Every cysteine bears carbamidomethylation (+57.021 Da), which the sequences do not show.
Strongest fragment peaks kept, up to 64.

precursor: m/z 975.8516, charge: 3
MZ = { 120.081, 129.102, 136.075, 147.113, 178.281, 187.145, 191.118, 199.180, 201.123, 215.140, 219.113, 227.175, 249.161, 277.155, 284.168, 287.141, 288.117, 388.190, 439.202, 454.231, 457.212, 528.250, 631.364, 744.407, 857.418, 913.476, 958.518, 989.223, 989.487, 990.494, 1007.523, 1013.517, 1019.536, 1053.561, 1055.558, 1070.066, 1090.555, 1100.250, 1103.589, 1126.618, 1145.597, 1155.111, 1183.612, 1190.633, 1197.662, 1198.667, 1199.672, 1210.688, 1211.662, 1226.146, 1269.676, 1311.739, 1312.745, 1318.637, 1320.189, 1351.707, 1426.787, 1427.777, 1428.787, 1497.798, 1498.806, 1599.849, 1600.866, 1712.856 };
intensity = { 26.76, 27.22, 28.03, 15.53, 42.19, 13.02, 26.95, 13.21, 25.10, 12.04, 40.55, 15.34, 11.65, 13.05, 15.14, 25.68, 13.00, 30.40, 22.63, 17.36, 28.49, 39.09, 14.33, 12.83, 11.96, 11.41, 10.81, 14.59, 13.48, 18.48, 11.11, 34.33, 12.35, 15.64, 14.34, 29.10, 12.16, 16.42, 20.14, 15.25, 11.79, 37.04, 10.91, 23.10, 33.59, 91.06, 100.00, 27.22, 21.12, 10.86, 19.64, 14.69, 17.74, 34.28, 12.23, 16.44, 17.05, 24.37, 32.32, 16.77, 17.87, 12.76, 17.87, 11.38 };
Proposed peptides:
#1 (ac)-MITSAAGIISLLDEEEPQLKEFALHK, firm, 99%
Calculated mass: 2924.5205 Da | Mass error: +4.3 ppm | Share of listed intensity explained: 32% | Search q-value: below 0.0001
Fragment ions:
mz,ion
528.250,b5-H2O
1155.111,y20^2
1013.517,y17^2
388.190,b3
1070.066,y18^2
457.212,b4-H2O
129.102,y1-H2O
1210.688,y10
120.081,F immonium
287.141,b2
1190.633,y21^2
1269.676,y23^2
147.113,y1
1126.618,y19^2
284.168,y2
744.407,y6
1320.189,y24^2
913.476,y15^2
1712.856,y14
1226.146,y22^2

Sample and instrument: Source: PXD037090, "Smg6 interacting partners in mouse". Biological source: Mus musculus. The study asks how the NMD endonuclease SMG6 acts in male germ cells and whether it links to the chromatoid body and the piRNA pathway. Testis lysates from adult mice were immunoprecipitated with anti-SMG6, anti-SMG7 or rabbit IgG control, and the bound proteins were identified by mass spectrometry. Conditions of this sample: material: chromatoid body from testis; genotype: Smg6 germ-cell conditional knockout (Ngn3-Cre); extract: DDX4 immunoprecipitation (chromatoid body isolation). Digestion of the proteins employed trypsin. MS2 spectra: HCD, acquired on LTQ Orbitrap Elite.